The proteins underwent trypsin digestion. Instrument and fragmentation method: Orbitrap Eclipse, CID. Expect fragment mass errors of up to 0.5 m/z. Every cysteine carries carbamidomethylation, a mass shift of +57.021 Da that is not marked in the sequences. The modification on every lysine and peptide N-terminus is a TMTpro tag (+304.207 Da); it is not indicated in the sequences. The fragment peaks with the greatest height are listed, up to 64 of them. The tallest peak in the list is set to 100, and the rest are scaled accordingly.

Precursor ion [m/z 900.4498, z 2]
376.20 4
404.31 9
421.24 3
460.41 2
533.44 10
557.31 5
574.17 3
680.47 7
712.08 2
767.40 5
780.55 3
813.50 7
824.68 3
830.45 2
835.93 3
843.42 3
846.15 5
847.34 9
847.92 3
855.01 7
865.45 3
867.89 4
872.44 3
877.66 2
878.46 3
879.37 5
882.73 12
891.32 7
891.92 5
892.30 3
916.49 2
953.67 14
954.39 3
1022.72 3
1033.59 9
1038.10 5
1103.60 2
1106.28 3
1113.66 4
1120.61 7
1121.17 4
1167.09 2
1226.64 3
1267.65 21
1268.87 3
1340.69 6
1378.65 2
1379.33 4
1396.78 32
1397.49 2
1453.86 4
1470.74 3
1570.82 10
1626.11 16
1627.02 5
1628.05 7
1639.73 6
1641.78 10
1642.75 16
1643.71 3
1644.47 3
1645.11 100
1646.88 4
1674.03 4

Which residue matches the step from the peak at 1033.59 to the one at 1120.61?
The interval measures 87.02 and matches serine (S), residue mass 87.03.

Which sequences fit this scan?
VEFSGECLNLGDR
Assignment confidence: 99%

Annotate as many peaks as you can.
y4 460.41
y7 847.34
y9 1033.59
y10 1120.61
y11 1267.65
y12 1396.78
b1 404.31
b2 533.44
b3 680.47
b4 767.40
b5 824.68
b6 953.67
b7 1113.66
b8 1226.64
b9 1340.69
b10 1453.86
y5-NH3 557.31
y7-NH3 830.45
y10-NH3 1103.60
y12-H2O 1378.65

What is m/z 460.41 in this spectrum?
Peak at m/z 460.41, assigned y4: the last 4 residues (LGDR), charge 1+.